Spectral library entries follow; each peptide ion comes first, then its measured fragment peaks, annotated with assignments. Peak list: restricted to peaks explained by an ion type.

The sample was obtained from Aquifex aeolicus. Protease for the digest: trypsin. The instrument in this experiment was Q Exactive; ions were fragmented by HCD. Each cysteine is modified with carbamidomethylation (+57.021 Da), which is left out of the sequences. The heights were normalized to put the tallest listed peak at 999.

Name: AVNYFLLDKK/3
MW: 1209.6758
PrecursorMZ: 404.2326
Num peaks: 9
171.113 440 b2
275.208 734 y2
390.234 260 y3
425.180 264 internal-NYF
489.274 225 internal-FLLD
503.315 281 y4
520.792 299 y8++
616.401 676 y5
763.471 999 y6
Certainty: 99%

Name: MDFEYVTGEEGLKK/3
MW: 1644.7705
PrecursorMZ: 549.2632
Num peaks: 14
219.079 185 a2
247.074 317 b2
275.206 112 y2
392.145 215 internal-DFE
431.238 81 y8++
445.313 130 y4
480.772 82 y9++
523.188 103 b4
562.305 108 y10++
757.870 92 y13++
760.424 415 y7
861.468 999 y8
960.531 310 y9
1123.600 251 y10
Certainty: 99%

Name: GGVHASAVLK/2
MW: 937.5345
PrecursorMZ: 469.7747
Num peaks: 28
209.103 102 internal-HA
237.135 45 internal-VH
242.186 74 y2-H2O
258.145 54 internal-SAV
260.197 414 y2
323.182 223 a4
329.182 93 internal-ASAV
351.178 268 b4
354.212 51 y7-H2O++
359.266 70 y3
363.219 999 y7++
367.175 59 internal-HASA
394.220 80 a5
412.752 105 y8++
422.215 217 b5
430.302 46 y4
441.264 82 y9++
509.249 138 b6
517.334 213 y5
552.289 98 a7
562.273 176 b7-H2O
580.283 500 b7
588.371 659 y6
651.358 135 a8
661.339 116 b8-H2O
679.353 953 b8
725.432 330 y7
792.437 181 b9
Certainty: 99%